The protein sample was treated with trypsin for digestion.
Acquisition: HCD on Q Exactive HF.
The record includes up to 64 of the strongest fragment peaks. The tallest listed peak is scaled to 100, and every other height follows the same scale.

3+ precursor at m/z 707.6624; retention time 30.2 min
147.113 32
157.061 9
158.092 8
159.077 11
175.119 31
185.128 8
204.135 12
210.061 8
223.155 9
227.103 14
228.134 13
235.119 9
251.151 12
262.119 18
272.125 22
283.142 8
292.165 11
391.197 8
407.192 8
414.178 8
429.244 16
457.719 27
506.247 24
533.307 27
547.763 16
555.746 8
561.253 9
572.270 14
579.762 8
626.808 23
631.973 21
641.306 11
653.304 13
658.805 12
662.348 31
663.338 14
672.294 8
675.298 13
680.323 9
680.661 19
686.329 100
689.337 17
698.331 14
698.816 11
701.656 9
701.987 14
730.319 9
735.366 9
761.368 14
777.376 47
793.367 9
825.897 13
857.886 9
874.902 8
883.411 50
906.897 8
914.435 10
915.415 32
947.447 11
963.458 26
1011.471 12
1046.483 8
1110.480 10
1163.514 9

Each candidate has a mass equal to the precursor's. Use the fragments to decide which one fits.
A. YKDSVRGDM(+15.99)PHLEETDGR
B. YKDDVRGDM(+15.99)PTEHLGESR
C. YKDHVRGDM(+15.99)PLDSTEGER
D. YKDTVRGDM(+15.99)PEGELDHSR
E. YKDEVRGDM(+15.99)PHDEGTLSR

Candidate E. b and y ions matched to peaks: 5 for A, 7 for B, 5 for C, 5 for D and 18 for E.

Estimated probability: 0.99
Peaks accounted for: 158.09 y_1-NH3 | 175.12 y_1 | 292.17 b_2 | 407.19 b_3 | 457.72 y_8(2+) | 506.25 y_9(2+) | 533.31 y_5 | 547.76 y_10-CH4SO(2+) | 555.75 b_9(2+) | 572.27 y_15(3+) | 579.76 y_10(2+) | 653.30 y_17(3+) | 662.35 y_6 | 686.33 prec-CH4SO(3+) | 701.66 prec-H2O(3+) | 701.99 prec-NH3(3+) | 730.32 b_12(2+) | 777.38 y_7 | 793.37 y_14(2+) | 825.90 y_15-CH4SO(2+) | 857.89 y_15(2+) | 883.41 y_16-CH4SO(2+) | 906.90 y_16-NH3(2+) | 914.44 y_8 | 915.42 y_16(2+) | 963.46 b_8 | 1011.47 y_9 | 1110.48 b_9